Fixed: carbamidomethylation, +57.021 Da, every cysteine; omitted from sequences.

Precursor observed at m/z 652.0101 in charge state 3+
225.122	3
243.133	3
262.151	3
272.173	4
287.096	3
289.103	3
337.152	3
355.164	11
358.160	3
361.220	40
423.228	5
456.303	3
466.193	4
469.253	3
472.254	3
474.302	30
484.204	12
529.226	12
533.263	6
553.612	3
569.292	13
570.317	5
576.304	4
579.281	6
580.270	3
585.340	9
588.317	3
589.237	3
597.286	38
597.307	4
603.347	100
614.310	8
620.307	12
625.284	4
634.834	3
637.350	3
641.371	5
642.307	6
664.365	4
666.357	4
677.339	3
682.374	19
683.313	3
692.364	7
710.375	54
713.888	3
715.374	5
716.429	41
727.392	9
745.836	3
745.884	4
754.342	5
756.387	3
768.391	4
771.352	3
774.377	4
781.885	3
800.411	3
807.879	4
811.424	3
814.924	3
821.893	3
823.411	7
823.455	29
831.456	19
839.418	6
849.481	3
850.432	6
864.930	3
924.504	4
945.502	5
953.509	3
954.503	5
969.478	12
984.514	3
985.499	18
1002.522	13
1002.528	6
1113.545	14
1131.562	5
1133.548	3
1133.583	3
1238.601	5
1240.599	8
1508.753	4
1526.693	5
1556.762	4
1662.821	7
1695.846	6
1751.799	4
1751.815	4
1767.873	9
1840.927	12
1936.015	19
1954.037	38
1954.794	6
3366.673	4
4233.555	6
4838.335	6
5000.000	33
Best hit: [Gln->pyro-Glu]-QKDELILEGNDIELVSR
Confidence: 0.99
Close rivals: n/a
Chemical formula: C84H140N22O31; Calculated monoisotopic mass: 1953.0055 Da; Matched intensity: 57%; Bonds covered: 13 of 16; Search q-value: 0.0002; Measured neutral mass: 1953.008 Da
Fragment annotation: 262.151 -> y(2) | 361.220 -> y(3) | 474.302 -> y(4) | 603.347 -> y(5) | 716.429 -> y(6) | 831.456 -> y(7) | 945.502 -> y(8) | 1002.522 -> y(9) | 1131.562 -> y(10) | 355.164 -> b(3) | 484.204 -> b(4) | 597.286 -> b(5) | 710.375 -> b(6) | 823.455 -> b(7) | 1238.601 -> b(11) | 585.340 -> y(5)-H2O | 984.514 -> y(9)-H2O | 985.499 -> y(9)-NH3 | 1113.545 -> y(10)-H2O | 614.310 -> y(11)-NH3(2+) | 727.392 -> y(13)-NH3(2+) | 337.152 -> b(3)-H2O | 466.193 -> b(4)-H2O | 579.281 -> b(5)-H2O | 692.364 -> b(6)-H2O | 569.292 -> a(5) | 682.374 -> a(6) | 225.122 -> int EL-H2O | 243.133 -> int EL | 287.096 -> int GND | 358.160 -> int DEL

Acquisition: Material from Adineta vaga was analysed. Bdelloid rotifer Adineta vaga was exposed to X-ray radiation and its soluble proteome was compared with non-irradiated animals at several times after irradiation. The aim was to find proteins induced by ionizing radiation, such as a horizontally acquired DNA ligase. Enzyme used for proteolysis: trypsin. The instrument was timsTOF Pro.